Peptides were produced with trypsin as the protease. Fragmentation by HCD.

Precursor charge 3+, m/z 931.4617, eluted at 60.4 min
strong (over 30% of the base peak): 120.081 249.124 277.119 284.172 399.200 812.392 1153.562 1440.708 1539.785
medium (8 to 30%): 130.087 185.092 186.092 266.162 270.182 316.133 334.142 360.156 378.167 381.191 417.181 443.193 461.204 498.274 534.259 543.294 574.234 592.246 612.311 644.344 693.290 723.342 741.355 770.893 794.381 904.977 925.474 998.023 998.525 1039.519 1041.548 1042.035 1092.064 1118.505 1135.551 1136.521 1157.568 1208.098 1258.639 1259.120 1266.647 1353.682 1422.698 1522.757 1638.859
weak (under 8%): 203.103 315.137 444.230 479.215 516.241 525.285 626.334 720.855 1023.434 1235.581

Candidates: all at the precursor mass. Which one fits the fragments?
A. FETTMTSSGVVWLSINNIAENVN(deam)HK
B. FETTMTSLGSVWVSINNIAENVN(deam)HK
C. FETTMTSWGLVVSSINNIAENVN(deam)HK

Answer: C
b and y ions matched in the spectrum: 20 for A, 20 for B and 25 for C.

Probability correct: 98%
Assigned peaks:
m/z 284.172: y2 +HK
m/z 399.200: y3 +N(deam)
m/z 498.274: y4 +V
m/z 612.311: y5 +N
m/z 741.355: y6 +E
m/z 812.392: y7 +A
m/z 925.474: y8 +I
m/z 1039.519: y9 +N
m/z 1153.562: y10 +N
m/z 1266.647: y11 +I
m/z 1353.682: y12 +S
m/z 1440.708: y13 +S
m/z 720.855: y13^2
m/z 1539.785: y14 +V
m/z 1638.859: y15 +V
m/z 904.977: y17^2 +GL
m/z 998.023: y18^2 +W
m/z 1041.548: y19^2 +S
m/z 1092.064: y20^2 +T
m/z 1157.568: y21^2 +M
m/z 1208.098: y22^2 +T
m/z 1258.639: y23^2 +T
m/z 277.119: b2 +FE
m/z 378.167: b3 +T
m/z 479.215: b4 +T
m/z 130.087: y1-17
m/z 266.162: y2-18
m/z 381.191: y3-18
m/z 723.342: y6-18
m/z 794.381: y7-18
m/z 1135.551: y10-18
m/z 1422.698: y13-18
m/z 1522.757: y14-17
m/z 360.156: b3-18
m/z 461.204: b4-18
m/z 592.246: b5-18
m/z 693.290: b6-18
m/z 1023.434: b9-18
m/z 1136.521: b10-18
m/z 1235.581: b11-18
m/z 249.124: a2
m/z 185.092: int TT-18
m/z 203.103: int TT
m/z 270.182: int GLV
m/z 316.133: int TTM-18
m/z 334.142: int TTM
m/z 120.081: imm F
m/z 998.525: y18^2 iso1